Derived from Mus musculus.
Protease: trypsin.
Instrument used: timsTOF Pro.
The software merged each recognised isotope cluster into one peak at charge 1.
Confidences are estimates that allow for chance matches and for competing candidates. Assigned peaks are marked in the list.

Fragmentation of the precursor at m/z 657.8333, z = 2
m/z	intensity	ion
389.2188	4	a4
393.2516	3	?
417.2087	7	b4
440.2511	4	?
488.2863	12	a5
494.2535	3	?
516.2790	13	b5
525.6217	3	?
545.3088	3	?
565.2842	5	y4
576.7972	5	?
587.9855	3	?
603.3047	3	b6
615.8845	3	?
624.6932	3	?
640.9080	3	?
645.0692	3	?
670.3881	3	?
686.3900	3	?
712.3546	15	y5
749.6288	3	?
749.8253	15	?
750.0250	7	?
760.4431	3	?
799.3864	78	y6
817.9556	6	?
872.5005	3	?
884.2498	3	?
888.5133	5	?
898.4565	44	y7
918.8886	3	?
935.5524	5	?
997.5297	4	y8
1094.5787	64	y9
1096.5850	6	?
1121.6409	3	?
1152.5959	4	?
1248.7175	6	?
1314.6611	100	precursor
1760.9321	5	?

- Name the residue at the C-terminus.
  R (arginine).

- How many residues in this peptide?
  The peptide has 11 residues.

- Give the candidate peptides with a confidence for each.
  YGPVVSFWFGR
Confidence in the match: 0.99